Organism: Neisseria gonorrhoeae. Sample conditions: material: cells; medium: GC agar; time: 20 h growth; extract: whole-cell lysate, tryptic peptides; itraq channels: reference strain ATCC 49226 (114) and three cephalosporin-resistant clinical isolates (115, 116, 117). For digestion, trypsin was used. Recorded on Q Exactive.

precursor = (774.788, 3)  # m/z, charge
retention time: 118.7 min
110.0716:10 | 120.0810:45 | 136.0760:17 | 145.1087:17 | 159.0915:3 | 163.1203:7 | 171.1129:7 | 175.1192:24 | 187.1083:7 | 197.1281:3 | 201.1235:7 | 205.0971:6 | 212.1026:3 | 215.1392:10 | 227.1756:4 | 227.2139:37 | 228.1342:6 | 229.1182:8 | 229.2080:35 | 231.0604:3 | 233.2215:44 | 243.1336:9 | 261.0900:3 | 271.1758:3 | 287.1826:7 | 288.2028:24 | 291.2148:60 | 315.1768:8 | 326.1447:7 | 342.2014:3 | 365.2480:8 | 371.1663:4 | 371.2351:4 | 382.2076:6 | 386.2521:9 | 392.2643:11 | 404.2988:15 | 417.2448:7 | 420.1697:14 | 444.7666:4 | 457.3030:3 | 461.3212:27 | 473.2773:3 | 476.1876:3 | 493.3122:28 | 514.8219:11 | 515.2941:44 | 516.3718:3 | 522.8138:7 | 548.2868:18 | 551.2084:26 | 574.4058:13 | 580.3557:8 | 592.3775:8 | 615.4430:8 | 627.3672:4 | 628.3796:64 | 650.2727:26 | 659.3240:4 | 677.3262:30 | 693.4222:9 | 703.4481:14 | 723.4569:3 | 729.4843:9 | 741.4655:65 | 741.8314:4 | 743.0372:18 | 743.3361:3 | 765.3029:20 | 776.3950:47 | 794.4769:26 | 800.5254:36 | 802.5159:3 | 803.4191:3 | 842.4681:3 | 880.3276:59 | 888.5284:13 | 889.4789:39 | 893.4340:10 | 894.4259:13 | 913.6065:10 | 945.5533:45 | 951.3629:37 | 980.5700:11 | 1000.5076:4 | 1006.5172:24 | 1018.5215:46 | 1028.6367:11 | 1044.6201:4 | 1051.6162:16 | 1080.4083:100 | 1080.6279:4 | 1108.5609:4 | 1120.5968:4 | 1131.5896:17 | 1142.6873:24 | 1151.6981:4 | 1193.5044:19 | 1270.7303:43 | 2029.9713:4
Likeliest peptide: [iTRAQ4plex]-AAVELLFGVQVASVTTVTTK[iTRAQ4plex], secure, 99%
Calculated monoisotopic mass: 2321.3450 Da; Explained intensity: 29%; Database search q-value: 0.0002; Precursor neutral mass: 2321.342 Da; Order not shown by the fragments: A1-A2, Q10-V11, S13-V14
Interpreted peaks: {"120.08": "immonium F", "145.11": "intact tag", "287.18": "b2", "291.21": "y1", "342.20": "internal VEL", "386.25": "b3", "392.26": "y2", "493.31": "y3", "515.29": "b4", "592.38": "y4", "628.38": "b5", "693.42": "y5", "723.46": "b6-H2O", "741.47": "b6", "794.48": "y6", "888.53": "b7", "945.55": "b8", "980.57": "y8", "1044.62": "b9", "1051.62": "y9"}
Probable co-eluting peptide: [iTRAQ4plex]-C[Carbamidomethyl]DMVDDAELLELVEMEIR, charge 3, m/z 775.37; its peaks: y1 175.12, y2 288.20, y3 417.24, b2 420.17, y4 548.29, b3 551.21, b4 650.27, y5 677.33, b5 765.30, y6 776.40, b6 880.33, y7 889.48, b7 951.36, y8 1018.52, b8 1080.41